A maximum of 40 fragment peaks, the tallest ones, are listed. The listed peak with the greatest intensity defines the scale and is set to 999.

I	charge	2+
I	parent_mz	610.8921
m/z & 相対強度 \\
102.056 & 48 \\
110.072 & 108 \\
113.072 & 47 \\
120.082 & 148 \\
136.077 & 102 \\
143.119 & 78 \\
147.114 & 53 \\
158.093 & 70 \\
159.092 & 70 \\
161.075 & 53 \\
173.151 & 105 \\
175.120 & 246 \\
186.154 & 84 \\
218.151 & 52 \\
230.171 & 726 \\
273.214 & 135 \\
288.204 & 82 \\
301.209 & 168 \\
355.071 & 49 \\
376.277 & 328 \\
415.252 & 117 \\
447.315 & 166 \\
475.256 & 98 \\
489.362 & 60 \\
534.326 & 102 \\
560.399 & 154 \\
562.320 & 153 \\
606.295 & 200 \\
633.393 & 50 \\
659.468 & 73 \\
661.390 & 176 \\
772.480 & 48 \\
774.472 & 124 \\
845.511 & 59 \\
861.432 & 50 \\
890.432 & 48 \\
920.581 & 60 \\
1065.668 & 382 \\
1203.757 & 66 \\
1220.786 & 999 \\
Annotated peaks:
120.082,immonium F
230.171,tag ion
273.214,a1
301.209,b1
376.277,y1
415.252,b2
447.315,y2
534.326,a3
560.399,y3
562.320,b3
633.393,a4
659.468,y4
661.390,b4
774.472,b5
845.511,b6
920.581,y6
1220.786,parent
Suggested sequence: [TMT6plex]-ANFVLAK[TMT6plex] [confident]
Modifications: a TMT 6/10/11-plex tag on the N-terminus and a TMT 6/10/11-plex tag on K7
Calculated mass: 1219.7694 Da
Organism: Cupriavidus necator
Neutral mass: 1219.770 Da
Peptide ends: one end was not made by the enzyme

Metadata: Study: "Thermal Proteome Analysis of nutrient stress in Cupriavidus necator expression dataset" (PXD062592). Origin (species): Cupriavidus necator H16. Experimental condition: strain: H16; material: cells. Peptides were produced with trypsin as the protease. Tandem mass spectra were obtained on Q Exactive. Fragment peaks have been charge-reduced to 1+ wherever their charge could be determined.